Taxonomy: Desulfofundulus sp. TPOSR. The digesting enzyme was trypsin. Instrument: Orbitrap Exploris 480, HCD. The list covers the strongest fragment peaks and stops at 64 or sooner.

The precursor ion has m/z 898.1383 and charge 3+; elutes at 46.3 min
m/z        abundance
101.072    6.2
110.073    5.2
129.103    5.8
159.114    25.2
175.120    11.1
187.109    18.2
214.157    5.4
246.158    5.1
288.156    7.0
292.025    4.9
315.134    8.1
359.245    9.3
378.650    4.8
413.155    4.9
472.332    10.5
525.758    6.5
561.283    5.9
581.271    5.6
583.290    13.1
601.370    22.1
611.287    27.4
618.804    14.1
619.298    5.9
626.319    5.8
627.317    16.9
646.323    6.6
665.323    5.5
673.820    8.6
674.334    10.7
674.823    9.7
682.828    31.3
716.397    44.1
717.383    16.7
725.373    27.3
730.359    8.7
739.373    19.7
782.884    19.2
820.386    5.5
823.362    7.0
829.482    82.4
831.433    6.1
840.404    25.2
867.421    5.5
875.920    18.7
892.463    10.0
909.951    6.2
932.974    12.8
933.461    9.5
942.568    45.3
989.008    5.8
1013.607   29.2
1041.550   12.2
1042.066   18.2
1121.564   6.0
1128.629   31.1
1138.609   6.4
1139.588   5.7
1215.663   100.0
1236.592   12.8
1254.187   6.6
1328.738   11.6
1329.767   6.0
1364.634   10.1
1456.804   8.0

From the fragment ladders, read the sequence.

The precursor at m/z 898.1383 with charge 3+ has a neutral mass of 2691.393 Da.

Reading from the C-terminal end, the y series starts at water plus a proton (19.018):
y1 175.120: +156.102 = R
y2 246.158: +71.038 = A
y3 359.245: +113.087 = L/I
y4 472.332: +113.087 = L/I
y5 601.370: +129.038 = E
y6 716.397: +115.027 = D
y7 829.482: +113.085 = L/I
y8 942.568: +113.086 = L/I
y9 1013.607: +71.039 = A
y10 1128.629: +115.022 = D
y11 1215.663: +87.034 = S
y12 1328.738: +113.075 = L/I
y13 1456.804: +128.066 = Q
Remainder from the last y ion to MH+: 1235.60 = an unresolved gap

b ions read from the N-terminal end; the starting point is a proton (1.007):
b2 187.109: +186.102 = a gap (could be S + V, in either order)
b3 288.156: +101.047 = T
b ion 611.287: +323.131 = a gap (could be H + W, in either order)
b ion 823.362: +212.075 = a gap (could be D + P, in either order)
b ion 1121.564: +298.202 = an unresolved gap
b ion 1236.592: +115.028 = D
b ion 1364.634: +128.042 = Q

Sequence with mass gaps: [186.102 Da]T[323.131 Da][212.075 Da][298.202 Da]DQLSDALLDELLAR. Mass does not tell L from I, so L stands for either.

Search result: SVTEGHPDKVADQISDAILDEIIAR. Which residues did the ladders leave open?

186.102 = SV (calculated 186.100)
323.131 = EGH (calculated 323.123)
212.075 = PD (calculated 212.080)
298.202 = KVA (calculated 298.200)
Total: 2691.372 Da calculated, 2691.393 Da from the precursor.

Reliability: 99%
Fragment ions:
  175.12 y_1+
  246.16 y_2+
  359.25 y_3+
  472.33 y_4+
  601.37 y_5+
  716.40 y_6+
  829.48 y_7+
  942.57 y_8+
  1013.61 y_9+
  1128.63 y_10+
  1215.66 y_11+
  1328.74 y_12+
  1456.80 y_13+
  1041.55 y_19++
  1138.61 y_21++
  187.11 b_2+
  288.16 b_3+
  611.29 b_6+
  823.36 b_8+
  525.76 b_10++
  1121.56 b_11+
  561.28 b_11++
  1236.59 b_12+
  618.80 b_12++
  1364.63 b_13+
  682.83 b_13++
  739.37 b_14++
  782.88 b_15++
  840.40 b_16++
  875.92 b_17++
  989.01 b_19++
  933.46 b_9-H2O+
  673.82 b_13-H2O++
  730.36 b_14-H2O++
  867.42 b_17-NH3++
  159.11 a_2+
  583.29 a_6+
  892.46 prec-NH3+++
  315.13 internal-ADQ
  626.32 internal-PDKVAD
  101.07 imm(Q)
  110.07 imm(H)